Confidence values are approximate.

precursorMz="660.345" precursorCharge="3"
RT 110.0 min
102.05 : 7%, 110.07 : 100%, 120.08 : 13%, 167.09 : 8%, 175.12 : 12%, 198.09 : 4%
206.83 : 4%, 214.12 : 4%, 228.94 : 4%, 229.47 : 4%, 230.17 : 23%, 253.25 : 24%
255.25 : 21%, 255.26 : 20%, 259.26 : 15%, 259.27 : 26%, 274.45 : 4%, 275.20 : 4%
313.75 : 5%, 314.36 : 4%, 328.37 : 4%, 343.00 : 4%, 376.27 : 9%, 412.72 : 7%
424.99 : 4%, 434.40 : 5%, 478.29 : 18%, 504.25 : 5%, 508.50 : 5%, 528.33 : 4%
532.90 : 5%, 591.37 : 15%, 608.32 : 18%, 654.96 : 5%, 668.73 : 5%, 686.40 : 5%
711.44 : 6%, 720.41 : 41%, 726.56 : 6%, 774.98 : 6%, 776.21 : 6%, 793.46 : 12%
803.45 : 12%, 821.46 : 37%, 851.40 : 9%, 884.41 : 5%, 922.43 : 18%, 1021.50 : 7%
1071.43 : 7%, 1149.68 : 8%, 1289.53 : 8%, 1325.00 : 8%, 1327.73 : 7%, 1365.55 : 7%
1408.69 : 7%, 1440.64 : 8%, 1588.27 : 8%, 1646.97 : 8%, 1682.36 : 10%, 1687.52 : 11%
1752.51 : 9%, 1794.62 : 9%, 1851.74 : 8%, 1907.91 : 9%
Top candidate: [TMT6plex]-FTLETHVAQDAGGTFR
Conf.: 99%
Modified residues: a TMT 6/10/11-plex tag on the N-terminus
Explained intensity: 47%
Bonds covered: 9 of 15
Organism: Mytilus galloprovincialis
Neutral mass: 1978.013 Da
Order not fixed by the main ion series: F1-T2, Q9-D10, A11-F15
Peak assignments: imm H at 110.07; b4 at 720.41; b5 at 821.46; whole tag at 230.17; y6 at 608.32; y9 at 922.43; b2 at 478.29; b3 at 591.37; imm F at 120.08; a5 at 793.46; y1 at 175.12; b5-H2O at 803.45; y8 at 851.40; y10 at 1021.50; imm E at 102.05

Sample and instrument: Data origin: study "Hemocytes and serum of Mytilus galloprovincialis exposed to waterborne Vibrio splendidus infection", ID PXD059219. Species of origin: Mytilus galloprovincialis. The sample: run type: fraction series; material: hemocytes; tmt mix: 5 control and 5 Vibrio splendidus infected pools; fraction: high pH fraction 5. Digestion enzyme: trypsin. Data were collected on LTQ Orbitrap Elite.